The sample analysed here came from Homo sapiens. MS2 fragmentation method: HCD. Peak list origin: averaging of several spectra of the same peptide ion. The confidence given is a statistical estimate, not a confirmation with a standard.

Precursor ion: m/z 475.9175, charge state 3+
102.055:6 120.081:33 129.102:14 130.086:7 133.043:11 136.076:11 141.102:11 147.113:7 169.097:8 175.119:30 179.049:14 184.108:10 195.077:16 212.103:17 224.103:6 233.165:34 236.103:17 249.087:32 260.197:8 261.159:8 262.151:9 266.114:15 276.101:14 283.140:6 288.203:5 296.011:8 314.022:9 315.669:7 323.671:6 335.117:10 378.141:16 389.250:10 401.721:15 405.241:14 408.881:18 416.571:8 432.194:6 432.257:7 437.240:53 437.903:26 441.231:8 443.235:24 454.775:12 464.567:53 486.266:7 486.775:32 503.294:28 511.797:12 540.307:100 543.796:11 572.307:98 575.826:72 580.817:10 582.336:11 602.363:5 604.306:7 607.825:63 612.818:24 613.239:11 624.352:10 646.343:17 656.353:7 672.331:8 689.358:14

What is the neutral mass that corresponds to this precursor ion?
1424.731 Da, from (m/z − 1.00728) × 3.

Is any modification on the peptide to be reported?
Yes. Modification(s): oxidation on M10.

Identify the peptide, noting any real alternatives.
* NPAGNVARPM(ox)VQR (prob. 0.99)

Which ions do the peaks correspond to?
175.12: y1; 323.67: y5++; 401.72: y6++; 437.24: y7++; 486.78: y8++; 543.80: y9++; 572.31: y10++; 607.83: y11++; 656.35: y12++; 437.90: y12+++; 212.10: b2; 283.14: b3; 582.34: y5-CH4SO; 405.24: y7-CH4SO++; 454.78: y8-CH4SO++; 511.80: y9-CH4SO++; 540.31: y10-CH4SO++; 575.83: y11-CH4SO++; 624.35: y12-CH4SO++; 195.08: b2-NH3; 266.11: b3-NH3; 184.11: a2